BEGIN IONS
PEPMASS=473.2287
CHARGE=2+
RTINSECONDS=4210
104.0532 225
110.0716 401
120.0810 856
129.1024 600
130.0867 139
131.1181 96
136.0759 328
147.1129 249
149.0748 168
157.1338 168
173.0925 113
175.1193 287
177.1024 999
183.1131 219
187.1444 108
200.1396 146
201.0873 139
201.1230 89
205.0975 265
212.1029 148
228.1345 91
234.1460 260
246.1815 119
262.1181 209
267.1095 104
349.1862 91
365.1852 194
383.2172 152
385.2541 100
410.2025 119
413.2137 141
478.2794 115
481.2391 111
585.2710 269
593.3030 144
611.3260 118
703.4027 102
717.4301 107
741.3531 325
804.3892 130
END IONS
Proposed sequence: GFGVGYMSK
Match probability: 99%
Mods: none
Theoretical neutral mass: 944.4426 Da
Mass error: +0.3 ppm
Share of listed intensity explained: 56%
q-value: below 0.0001
Ions assigned:
147.1129  y1
234.1460  y2
365.1852  y3
585.2710  y5
741.3531  y7
205.0975  b2
262.1181  b3
129.1024  y1-H2O
130.0867  y1-NH3
177.1024  a2
104.0532  imm M
120.0810  imm F
136.0759  imm Y

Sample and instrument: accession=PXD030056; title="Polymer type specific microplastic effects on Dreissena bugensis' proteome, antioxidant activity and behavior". This one is from Dreissena rostriformis bugensis. Sample details: material: digestive gland. Digestion protease: trypsin. Instrument = Q Exactive HF-X.